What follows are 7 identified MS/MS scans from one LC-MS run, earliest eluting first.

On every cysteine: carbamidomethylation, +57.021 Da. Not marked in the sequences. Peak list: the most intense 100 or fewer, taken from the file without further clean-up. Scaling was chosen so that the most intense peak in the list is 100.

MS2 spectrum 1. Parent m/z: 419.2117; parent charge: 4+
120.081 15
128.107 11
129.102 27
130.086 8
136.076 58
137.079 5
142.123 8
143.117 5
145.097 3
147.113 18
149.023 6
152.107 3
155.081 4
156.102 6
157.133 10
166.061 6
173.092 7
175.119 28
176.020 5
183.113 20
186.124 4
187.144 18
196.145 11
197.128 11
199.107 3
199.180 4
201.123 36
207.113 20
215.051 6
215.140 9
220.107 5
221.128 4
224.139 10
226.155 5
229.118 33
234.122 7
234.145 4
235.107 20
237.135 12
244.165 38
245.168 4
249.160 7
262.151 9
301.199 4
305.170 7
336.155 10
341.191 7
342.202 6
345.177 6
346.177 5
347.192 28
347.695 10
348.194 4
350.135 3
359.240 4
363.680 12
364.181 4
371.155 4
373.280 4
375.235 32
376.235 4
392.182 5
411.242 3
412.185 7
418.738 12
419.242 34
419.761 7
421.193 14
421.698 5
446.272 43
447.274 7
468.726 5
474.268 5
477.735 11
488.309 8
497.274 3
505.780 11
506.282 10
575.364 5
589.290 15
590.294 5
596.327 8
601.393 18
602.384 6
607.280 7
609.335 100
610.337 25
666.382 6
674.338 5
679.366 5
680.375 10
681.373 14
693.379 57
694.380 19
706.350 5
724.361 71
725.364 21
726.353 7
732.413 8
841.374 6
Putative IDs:
  VHPDTGLIDHDDLAR | 0.90
Peak assignments: 175.119 (y1+); 359.240 (y3+); 474.268 (y4+); 589.290 (y5+); 726.353 (y6+); 363.680 (y6++); 841.374 (y7+); 421.193 (y7++); 477.735 (y8++); 237.135 (b2+); 607.280 (b6+); 412.185 (y7-H2O++); 468.726 (y8-H2O++); 364.181 (y6++ iso1); 421.698 (y7++ iso1); 590.294 (y5+ iso1)
Likely interfering peptide: LDYALSR [z=2] - 229.118 (b2+); 262.151 (y2+); 375.235 (y3+); 392.182 (b3+); 446.272 (y4+); 609.335 (y5+); 724.361 (y6+)

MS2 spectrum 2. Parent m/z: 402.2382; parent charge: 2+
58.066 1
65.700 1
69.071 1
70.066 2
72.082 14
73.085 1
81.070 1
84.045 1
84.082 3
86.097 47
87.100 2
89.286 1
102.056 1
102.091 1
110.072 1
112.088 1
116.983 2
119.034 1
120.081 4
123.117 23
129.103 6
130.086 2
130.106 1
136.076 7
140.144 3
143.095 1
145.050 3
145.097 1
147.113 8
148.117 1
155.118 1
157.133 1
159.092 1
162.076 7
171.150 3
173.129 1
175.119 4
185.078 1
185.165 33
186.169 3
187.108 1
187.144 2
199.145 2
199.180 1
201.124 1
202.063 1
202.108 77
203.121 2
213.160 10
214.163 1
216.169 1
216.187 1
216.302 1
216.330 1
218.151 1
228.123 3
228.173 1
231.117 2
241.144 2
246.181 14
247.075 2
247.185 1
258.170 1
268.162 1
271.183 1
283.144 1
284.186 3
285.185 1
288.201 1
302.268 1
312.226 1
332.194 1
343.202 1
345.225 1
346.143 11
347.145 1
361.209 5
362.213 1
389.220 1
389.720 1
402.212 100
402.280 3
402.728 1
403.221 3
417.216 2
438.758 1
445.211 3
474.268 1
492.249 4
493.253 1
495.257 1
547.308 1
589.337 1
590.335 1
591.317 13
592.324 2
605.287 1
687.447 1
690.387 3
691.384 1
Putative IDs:
  IVVMDVK | 0.99
Peak assignments: 147.113 (y1+); 246.181 (y2+); 361.209 (y3+); 492.249 (y4+); 591.317 (y5+); 690.387 (y6+); 213.160 (b2+); 312.226 (b3+); 129.103 (y1-H2O+); 130.086 (y1-NH3+); 228.173 (y2-H2O+); 185.165 (a2+); 171.150 (int VV-CO); 199.145 (int VV); 203.121 (int VM-CO); 231.117 (int VM); 247.075 (int MD); 346.143 (int VMD); 445.211 (int VVMD); 72.082 (immonium V); 84.082 (immonium K-NH3); 86.097 (immonium L/I); 73.085 (immonium V iso1); 87.100 (immonium L/I iso1); 130.106 (y1-H2O+ iso1); 148.117 (y1+ iso1); 186.169 (a2+ iso1); 214.163 (b2+ iso1); 247.185 (y2+ iso1); 347.145 (int VMD iso1); 362.213 (y3+ iso1); 493.253 (y4+ iso1); 592.324 (y5+ iso1); 691.384 (y6+ iso1)

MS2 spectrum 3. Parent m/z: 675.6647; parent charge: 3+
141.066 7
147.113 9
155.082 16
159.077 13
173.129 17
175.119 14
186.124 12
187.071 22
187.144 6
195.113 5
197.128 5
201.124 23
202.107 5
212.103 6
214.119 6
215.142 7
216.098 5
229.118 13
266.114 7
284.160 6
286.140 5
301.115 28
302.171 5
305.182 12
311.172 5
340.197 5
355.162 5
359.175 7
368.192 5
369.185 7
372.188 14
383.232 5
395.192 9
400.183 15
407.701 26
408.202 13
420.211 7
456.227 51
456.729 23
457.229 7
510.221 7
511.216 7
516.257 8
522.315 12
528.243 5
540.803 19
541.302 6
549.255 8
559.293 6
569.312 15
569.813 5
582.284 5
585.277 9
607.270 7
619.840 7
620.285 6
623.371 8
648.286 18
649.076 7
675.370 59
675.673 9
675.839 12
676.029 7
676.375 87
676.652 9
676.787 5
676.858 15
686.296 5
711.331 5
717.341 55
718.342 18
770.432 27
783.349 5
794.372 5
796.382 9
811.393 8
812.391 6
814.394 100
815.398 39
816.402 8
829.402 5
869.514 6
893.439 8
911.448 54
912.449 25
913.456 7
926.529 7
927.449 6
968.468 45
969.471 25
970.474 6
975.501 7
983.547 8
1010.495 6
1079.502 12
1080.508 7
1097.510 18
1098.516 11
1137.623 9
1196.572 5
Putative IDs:
  GENVQSLTVEGPPPAEDTGK | 0.99
Peak assignments: 147.113 (y1+); 305.182 (y3+); 420.211 (y4+); 549.255 (y5+); 620.285 (y6+); 717.341 (y7+); 359.175 (y7++); 814.394 (y8+); 407.701 (y8++); 911.448 (y9+); 456.227 (y9++); 968.468 (y10+); 1097.510 (y11+); 1196.572 (y12+); 187.071 (b2+); 301.115 (b3+); 400.183 (b4+); 528.243 (b5+); 829.402 (b8+); 186.124 (y2-H2O+); 796.382 (y8-H2O+); 893.439 (y9-H2O+); 1079.502 (y11-H2O+); 511.216 (b5-NH3+); 711.331 (b7-NH3+); 811.393 (b8-H2O+); 159.077 (a2+); 372.188 (a4+); 155.082 (int GP); 173.129 (int SL-CO); 195.113 (int PP); 201.124 (int SL); 214.119 (int NV); 216.098 (int QS); 229.118 (int VE); 284.160 (int SLT-H2O); 286.140 (int VEG); 302.171 (int SLT); 395.192 (int PPAE); 510.221 (int PPAED); 607.270 (int PPPAED); 408.202 (y8++ iso1); 456.729 (y9++ iso1); 457.229 (y9++ iso2); 718.342 (y7+ iso1); 812.391 (b8-H2O+ iso1); 815.398 (y8+ iso1); 816.402 (y8+ iso2); 912.449 (y9+ iso1); 913.456 (y9+ iso2); 969.471 (y10+ iso1); 970.474 (y10+ iso2); 1080.508 (y11-H2O+ iso1); 1098.516 (y11+ iso1)

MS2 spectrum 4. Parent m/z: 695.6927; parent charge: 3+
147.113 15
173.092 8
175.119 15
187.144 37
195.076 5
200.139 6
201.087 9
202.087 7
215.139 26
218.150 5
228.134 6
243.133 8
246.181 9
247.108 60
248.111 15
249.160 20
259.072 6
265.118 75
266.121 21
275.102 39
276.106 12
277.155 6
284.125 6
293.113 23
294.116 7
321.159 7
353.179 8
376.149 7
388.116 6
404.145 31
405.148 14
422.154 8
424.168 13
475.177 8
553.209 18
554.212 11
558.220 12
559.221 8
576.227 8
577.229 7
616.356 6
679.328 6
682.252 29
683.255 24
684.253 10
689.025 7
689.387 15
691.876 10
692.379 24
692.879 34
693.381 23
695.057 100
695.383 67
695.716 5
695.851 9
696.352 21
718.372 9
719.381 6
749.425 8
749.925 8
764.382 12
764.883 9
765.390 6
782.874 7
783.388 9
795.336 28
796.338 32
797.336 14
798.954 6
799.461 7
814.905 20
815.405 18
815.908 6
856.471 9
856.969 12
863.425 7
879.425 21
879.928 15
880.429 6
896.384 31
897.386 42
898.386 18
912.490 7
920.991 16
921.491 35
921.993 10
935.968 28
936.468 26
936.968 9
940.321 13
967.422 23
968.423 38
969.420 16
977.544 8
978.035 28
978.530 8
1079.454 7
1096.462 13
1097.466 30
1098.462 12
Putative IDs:
  TLLETGLGYYKDDSPTRR | 0.90
Peak assignments: 175.119 (y1+); 616.356 (y5+); 679.328 (y11++); 764.382 (y13++); 814.905 (y14++); 879.425 (y15++); 935.968 (y16++); 215.139 (b2+); 187.144 (a2+); 764.883 (y13++ iso1); 765.390 (y13++ iso2); 815.405 (y14++ iso1); 815.908 (y14++ iso2); 879.928 (y15++ iso1); 880.429 (y15++ iso2); 936.468 (y16++ iso1); 936.968 (y16++ iso2)

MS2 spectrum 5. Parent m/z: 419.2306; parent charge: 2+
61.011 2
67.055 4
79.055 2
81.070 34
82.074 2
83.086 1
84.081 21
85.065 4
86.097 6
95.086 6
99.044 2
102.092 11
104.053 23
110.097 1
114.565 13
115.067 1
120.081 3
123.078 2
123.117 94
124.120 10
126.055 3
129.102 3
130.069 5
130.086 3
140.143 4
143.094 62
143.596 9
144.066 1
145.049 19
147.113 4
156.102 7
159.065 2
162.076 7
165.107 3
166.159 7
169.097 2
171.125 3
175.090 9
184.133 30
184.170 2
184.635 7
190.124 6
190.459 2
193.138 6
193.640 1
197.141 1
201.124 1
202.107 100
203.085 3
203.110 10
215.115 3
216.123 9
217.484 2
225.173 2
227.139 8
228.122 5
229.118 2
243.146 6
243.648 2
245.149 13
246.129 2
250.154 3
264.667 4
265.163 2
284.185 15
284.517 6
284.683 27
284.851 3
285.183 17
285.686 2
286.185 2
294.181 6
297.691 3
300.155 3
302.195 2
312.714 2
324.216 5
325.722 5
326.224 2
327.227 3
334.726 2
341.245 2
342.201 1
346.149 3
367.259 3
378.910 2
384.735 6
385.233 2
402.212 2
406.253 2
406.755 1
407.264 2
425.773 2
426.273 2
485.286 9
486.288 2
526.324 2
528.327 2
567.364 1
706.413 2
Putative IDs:
  MADILFK | 0.90
Peak assignments: 147.113 (y1+); 294.181 (y2+); 407.264 (y3+); 706.413 (y6+); 203.085 (b2+); 129.102 (y1-H2O+); 130.086 (y1-NH3+); 175.090 (a2+); 84.081 (immonium K-NH3); 86.097 (immonium L/I); 104.053 (immonium M); 120.081 (immonium F)

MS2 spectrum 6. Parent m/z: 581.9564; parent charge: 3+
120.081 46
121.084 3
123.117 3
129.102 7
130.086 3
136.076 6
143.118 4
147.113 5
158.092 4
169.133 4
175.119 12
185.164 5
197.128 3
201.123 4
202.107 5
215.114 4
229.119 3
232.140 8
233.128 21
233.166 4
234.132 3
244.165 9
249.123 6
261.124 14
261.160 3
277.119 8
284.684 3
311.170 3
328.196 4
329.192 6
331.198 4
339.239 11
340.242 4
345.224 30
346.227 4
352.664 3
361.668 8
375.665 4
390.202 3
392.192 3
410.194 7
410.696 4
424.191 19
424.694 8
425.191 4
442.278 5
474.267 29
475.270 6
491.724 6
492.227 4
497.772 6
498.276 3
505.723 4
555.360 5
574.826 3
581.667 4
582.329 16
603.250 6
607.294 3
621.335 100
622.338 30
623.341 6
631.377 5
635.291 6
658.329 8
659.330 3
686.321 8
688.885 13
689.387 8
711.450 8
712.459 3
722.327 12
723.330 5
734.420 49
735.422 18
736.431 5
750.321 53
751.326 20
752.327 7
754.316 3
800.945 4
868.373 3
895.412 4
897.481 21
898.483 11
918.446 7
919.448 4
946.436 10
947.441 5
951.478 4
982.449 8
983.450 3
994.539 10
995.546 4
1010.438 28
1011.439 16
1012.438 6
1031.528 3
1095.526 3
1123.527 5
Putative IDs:
  DM(ox)RPSFPYIFELGR | 0.99
Peak assignments: 175.119 (y1+); 232.140 (y2+); 345.224 (y3+); 474.267 (y4+); 621.335 (y5+); 311.170 (y5++); 734.420 (y6+); 897.481 (y7+); 994.539 (y8+); 497.772 (y8++); 603.250 (b5+); 750.321 (b6+); 375.665 (b6++); 424.191 (b7++); 1010.438 (b8+); 505.723 (b8++); 1123.527 (b9+); 158.092 (y1-NH3+); 215.114 (y2-NH3+); 328.196 (y3-NH3+); 686.321 (b6-CH4SO+); 946.436 (b8-CH4SO+); 722.327 (a6+); 982.449 (a8+); 1095.526 (a9+); 233.128 (int PY-CO); 233.166 (int IF-CO); 249.123 (int FE-CO); 261.124 (int PY); 261.160 (int IF); 277.119 (int FE); 390.202 (int IFE); 120.081 (immonium F); 136.076 (immonium Y); 121.084 (immonium F iso1); 234.132 (int PY-CO iso1); 346.227 (y3+ iso1); 424.694 (b7++ iso1); 425.191 (b7++ iso2); 475.270 (y4+ iso1); 498.276 (y8++ iso1); 622.338 (y5+ iso1); 623.341 (y5+ iso2); 723.330 (a6+ iso1); 735.422 (y6+ iso1); 736.431 (y6+ iso2); 751.326 (b6+ iso1); 752.327 (b6+ iso2); 898.483 (y7+ iso1); 947.441 (b8-CH4SO+ iso1); 983.450 (a8+ iso1); 995.546 (y8+ iso1); 1011.439 (b8+ iso1); 1012.438 (b8+ iso2)

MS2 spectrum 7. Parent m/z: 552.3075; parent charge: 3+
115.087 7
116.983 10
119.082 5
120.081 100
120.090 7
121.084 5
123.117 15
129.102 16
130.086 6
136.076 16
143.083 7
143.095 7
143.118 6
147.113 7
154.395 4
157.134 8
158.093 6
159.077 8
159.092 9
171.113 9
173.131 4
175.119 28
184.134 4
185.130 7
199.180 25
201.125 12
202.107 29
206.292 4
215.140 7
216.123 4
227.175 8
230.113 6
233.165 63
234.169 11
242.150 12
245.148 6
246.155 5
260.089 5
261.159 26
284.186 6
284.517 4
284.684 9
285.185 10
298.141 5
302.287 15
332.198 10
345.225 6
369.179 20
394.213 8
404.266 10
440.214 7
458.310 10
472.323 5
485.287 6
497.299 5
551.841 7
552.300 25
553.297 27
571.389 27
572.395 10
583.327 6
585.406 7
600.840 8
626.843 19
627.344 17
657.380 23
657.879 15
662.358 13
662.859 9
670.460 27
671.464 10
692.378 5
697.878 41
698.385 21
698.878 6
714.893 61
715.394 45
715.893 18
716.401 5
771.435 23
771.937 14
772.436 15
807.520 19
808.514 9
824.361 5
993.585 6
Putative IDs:
  FLAASGDWHVILAVR | 0.99
Peak assignments: 175.119 (y1+); 345.225 (y3+); 458.310 (y4+); 571.389 (y5+); 670.460 (y6+); 807.520 (y7+); 404.266 (y7++); 993.585 (y8+); 497.299 (y8++); 583.327 (y10++); 626.843 (y11++); 662.358 (y12++); 697.878 (y13++); 261.159 (b2+); 332.198 (b3+); 158.093 (y1-NH3+); 233.165 (a2+); 115.087 (int AA-CO); 143.083 (int AA); 143.118 (int AV-CO); 157.134 (int LA-CO); 159.077 (int AS); 171.113 (int AV); 185.130 (int LA); 199.180 (int IL-CO); 227.175 (int IL); 230.113 (int AAS); 260.089 (int SGD); 120.081 (immonium F); 159.092 (immonium W); 121.084 (immonium F iso1); 234.169 (a2+ iso1); 572.395 (y5+ iso1); 627.344 (y11++ iso1); 662.859 (y12++ iso1); 671.464 (y6+ iso1); 698.385 (y13++ iso1)

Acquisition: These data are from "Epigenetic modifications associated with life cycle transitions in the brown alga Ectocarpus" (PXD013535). The sample derives from Ectocarpus siliculosus. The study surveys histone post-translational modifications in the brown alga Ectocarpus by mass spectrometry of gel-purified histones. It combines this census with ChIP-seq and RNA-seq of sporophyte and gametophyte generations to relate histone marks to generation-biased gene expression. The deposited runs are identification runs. Sample conditions: strain: Ec32; material: histones from isolated nuclei; extract: acid-extracted histones, SDS-PAGE gel band, protease digest. Peptides were produced with trypsin as the protease. Recorded with HCD fragmentation (instrument: Q Exactive HF-X).